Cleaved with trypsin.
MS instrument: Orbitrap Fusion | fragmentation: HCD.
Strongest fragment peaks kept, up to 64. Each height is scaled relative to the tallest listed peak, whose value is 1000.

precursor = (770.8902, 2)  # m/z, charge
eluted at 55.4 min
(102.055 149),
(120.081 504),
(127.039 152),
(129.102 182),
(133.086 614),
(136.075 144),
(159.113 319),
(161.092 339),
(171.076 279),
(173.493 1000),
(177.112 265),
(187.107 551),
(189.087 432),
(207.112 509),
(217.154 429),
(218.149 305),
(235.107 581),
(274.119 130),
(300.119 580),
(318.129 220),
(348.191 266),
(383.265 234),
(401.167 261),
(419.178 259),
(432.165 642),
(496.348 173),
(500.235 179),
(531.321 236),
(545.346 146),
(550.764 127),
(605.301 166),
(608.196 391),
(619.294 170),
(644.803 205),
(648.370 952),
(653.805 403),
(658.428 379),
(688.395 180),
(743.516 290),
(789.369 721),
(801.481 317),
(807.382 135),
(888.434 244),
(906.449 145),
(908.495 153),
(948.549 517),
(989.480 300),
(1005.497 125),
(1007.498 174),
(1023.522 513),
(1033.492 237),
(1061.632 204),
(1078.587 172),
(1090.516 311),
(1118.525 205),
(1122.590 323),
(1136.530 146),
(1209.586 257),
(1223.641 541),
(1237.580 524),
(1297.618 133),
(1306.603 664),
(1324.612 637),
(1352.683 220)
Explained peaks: 217.15 [y2 +VV], 908.50 [y8], 1023.52 [y9 +D], 1122.59 [y10 +V], 1223.64 [y11 +T], 1352.68 [y12 +E], 189.09 [b2 +TS], 318.13 [b3 +E], 419.18 [b4 +T], 789.37 [b7 +VDR], 1033.49 [b9 +PF], 1090.52 [b10 +G], 1237.58 [b11 +F], 619.29 [b11^2], 1324.61 [b12 +S], 171.08 [b2-H2O], 300.12 [b3-H2O], 401.17 [b4-H2O], 500.24 [b5-H2O], 1306.60 [b12-H2O], 653.81 [b12-H2O^2], 161.09 [a2], 1005.50 [a9], 1209.59 [a11], 159.11 [SV-CO internal], 187.11 [SV internal], 207.11 [FS-CO internal], 235.11 [FS internal], 102.06 [immonium E], 120.08 [immonium F]
Rank 1: TSETVDRPFGFSVV
Probability correct: 99%
Modifications: none
Formula: C69H105N17O23
Calculated mass: 1539.7569 Da
Mass error: +5.8 ppm
Share of listed intensity explained: 54%
Bond coverage: 10 of 13
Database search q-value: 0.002